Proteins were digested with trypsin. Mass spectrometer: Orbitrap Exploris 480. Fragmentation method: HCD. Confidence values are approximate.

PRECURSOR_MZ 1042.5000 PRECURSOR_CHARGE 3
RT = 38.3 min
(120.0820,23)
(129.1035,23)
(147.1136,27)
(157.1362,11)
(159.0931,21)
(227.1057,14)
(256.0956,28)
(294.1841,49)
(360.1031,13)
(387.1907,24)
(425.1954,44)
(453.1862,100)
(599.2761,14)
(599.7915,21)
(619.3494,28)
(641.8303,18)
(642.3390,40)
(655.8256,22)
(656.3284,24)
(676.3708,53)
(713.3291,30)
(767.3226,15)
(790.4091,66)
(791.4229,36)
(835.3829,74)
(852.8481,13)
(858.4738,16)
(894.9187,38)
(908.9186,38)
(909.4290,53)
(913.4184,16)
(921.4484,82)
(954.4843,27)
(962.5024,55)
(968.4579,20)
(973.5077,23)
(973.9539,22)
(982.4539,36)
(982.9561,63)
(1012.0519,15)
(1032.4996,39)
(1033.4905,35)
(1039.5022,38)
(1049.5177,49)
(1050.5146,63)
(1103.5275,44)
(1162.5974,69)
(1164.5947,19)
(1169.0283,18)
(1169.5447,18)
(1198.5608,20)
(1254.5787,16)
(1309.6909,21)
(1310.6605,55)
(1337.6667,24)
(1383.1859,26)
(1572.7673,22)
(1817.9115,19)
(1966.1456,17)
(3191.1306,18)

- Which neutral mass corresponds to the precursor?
  That works out to 3124.478 Da: (m/z − 1.00728) × 3.

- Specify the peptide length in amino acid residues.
  A total of 29 residues.

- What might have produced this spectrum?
  GGGSGHPYKLGDAIDEDFFLQMNGPEVFK (99%)

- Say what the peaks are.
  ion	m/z
y1	147.1136
y2	294.1841
y5	619.3494
y6	676.3708
y7	790.4091
y8	921.4484
y9	1049.5177
y10	1162.5974
y11	1309.6909
b6	453.1862
b10	954.4843
b13 2+	599.2761
b14	1310.6605
b14 2+	655.8256
b15 2+	713.3291
b17 2+	835.3829
b18 2+	908.9186
b19 2+	982.4539
y1-H2O	129.1035
y7-NH3 2+	387.1907
y9-NH3	1032.4996
y21-NH3 2+	1198.5608
b19-NH3 2+	973.9539
internal PE	227.1057
internal DED	360.1031
F immonium	120.0820
b14 2+ 13C	656.3284
b19 2+ 13C	982.9561
y9 13C	1050.5146

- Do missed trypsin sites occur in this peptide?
  1 missed: after K9.

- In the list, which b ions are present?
  b6, b10, b13, b14, b15, b17, b18 and b19.

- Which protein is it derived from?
  Beta-ketoacyl-[acyl-carrier-protein] synthase III (fabH, A0A4P6HM95, Solidesulfovibrio carbinolicus), residues 199 to 227.

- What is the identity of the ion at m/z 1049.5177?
  The ion at m/z 1049.5177 is y9, corresponding to the last 9 residues (QMNGPEVFK), charge 1+.